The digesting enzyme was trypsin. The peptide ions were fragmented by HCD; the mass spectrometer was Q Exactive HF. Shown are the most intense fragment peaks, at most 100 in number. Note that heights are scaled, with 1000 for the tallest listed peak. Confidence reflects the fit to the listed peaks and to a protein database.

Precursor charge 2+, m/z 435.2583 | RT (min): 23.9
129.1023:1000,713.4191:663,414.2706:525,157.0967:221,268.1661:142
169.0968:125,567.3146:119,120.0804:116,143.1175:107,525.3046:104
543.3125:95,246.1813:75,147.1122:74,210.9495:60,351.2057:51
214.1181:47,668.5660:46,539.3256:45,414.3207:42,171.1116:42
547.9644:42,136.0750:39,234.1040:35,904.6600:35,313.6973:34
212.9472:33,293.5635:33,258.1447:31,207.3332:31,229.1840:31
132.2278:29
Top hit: GVGLEPAVK (prob. 0.99)
PTMs: none
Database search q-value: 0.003
What each peak is: 147.11 y1 +K, 246.18 y2 +V, 414.27 y4 +PA, 543.31 y5 +E, 713.42 y7 +GL, 157.10 b2 +GV, 214.12 b3 +G, 525.30 y5-H2O, 129.10 a2, 143.12 internal GL-CO, 169.10 internal PA, 171.11 internal GL, 268.17 internal PAV